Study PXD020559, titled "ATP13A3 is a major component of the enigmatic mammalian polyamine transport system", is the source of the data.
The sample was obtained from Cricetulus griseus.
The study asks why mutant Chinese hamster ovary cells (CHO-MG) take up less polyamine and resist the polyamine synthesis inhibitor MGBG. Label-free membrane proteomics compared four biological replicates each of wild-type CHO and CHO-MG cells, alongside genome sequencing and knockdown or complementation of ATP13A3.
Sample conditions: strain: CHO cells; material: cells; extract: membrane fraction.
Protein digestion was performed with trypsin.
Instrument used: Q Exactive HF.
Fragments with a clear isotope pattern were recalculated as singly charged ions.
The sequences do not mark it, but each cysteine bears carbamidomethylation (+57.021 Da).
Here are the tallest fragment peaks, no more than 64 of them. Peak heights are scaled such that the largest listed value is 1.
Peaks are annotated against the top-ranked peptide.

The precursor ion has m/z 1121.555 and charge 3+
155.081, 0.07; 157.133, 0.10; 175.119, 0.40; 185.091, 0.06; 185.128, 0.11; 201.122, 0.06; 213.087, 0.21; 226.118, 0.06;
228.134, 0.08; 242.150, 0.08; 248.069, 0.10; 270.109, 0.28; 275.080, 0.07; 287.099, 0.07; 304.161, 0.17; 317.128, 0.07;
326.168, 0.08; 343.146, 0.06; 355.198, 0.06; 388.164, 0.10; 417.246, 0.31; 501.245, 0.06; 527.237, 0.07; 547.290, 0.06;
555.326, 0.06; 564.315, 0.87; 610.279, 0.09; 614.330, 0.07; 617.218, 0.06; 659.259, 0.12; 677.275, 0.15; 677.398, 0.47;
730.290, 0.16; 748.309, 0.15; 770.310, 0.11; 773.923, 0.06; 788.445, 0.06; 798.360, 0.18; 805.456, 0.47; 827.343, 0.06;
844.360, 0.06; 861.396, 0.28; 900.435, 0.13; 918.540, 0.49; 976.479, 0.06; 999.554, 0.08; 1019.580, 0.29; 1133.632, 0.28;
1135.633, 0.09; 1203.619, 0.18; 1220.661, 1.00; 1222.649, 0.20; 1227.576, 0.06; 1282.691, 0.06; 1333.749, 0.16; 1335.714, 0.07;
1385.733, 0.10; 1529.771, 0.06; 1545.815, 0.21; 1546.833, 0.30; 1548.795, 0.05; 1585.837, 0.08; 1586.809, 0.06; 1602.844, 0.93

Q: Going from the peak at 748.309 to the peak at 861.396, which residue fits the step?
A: With a residue mass of 113.084, leucine or isoleucine (L/I) matches the gap of 113.087.

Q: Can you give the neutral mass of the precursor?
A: 3361.643 Da = 3 × (m/z − 1.00728).

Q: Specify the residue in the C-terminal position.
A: R, that is, arginine.

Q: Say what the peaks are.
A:
155.081: GP internal
157.133: a2+
175.119: y1+
185.091: PD-CO internal
185.128: b2+
201.122: IS internal
213.087: PD internal
228.134: NL internal
242.150: QI internal
248.069: SC internal
270.109: GPD internal
275.080: CN internal
287.099: GDN internal
304.161: y2+
317.128: MGQ internal
326.168: PDL internal
388.164: ICN internal
417.246: y3+
501.245: IICN internal
547.290: y4-NH3+
564.315: y4+
677.398: y5+
748.309: b7+
805.456: y6+
844.360: b8-NH3+
861.396: b8+
918.540: y7+
1019.580: y8+
1133.632: y9+
1220.661: y10+
1333.749: y11+
1545.815: y13+
1602.844: y14+

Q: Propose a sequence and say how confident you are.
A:
1. AISCMGQIICNLGDNLGPDLSNTLQIFLER | 99%

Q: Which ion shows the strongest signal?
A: The peak at m/z 1220.661 is assigned to y10+, which represents the last 10 residues (SNTLQIFLER), charge 1+.

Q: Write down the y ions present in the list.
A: y1, y2, y3, y4, y5, y6, y7, y8, y9, y10, y11, y13 and y14.

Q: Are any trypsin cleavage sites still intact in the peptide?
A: Missed cleavages: none.